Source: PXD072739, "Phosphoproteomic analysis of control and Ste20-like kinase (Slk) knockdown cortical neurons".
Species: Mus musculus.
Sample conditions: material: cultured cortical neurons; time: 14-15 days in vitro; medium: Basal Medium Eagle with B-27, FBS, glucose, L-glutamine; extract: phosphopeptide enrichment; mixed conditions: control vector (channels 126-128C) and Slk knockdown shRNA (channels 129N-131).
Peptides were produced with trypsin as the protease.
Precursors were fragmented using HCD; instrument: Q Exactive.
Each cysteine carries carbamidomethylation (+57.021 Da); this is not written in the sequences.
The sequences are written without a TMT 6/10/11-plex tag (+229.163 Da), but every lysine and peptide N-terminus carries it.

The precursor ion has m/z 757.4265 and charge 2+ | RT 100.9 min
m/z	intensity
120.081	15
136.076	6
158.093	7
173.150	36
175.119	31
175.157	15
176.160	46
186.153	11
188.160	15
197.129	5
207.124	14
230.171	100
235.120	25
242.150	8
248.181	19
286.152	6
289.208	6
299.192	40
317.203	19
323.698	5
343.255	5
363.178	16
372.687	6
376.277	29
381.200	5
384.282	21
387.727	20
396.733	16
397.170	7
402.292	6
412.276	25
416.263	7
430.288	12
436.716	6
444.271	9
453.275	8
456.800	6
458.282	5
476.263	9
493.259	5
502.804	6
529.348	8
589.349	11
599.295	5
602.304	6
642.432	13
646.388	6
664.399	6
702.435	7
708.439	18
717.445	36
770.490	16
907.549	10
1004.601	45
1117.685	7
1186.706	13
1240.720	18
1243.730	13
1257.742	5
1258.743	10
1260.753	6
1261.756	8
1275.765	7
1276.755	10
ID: S[Phospho]LPHQLLLQR
ID confidence: confident, 99%
Modified residues: phosphorylation on S1 | Precursor error: +0.3 ppm | Share of listed intensity explained: 42% | Cleavages seen: 8 of 9 | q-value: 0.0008 | Species: Mus musculus | Precursor neutral mass: 1512.838 Da | Order not fixed by the main ion series: L8-Q9
Identified fragments: 175.119 y1 | 416.263 y3 | 529.348 y4 | 642.432 y5 | 770.490 y6 | 907.549 y7 | 1004.601 y8 | 502.804 y8^2+ | 1117.685 y9 | 397.170 b1 | 436.716 b5^2+ | 493.259 b6^2+ | 158.093 y1-NH3 | 286.152 y2-NH3 | 412.276 b2-H3PO4 | 646.388 b4-H3PO4 | 387.727 b5-H3PO4^2+ | 444.271 b6-H3PO4^2+ | 708.439 p-H3PO4^2+ | 363.178 internal PHQ | 476.263 internal LPHQ | 589.349 internal PHQLL | 702.435 internal PHQLLL | 230.171 whole tag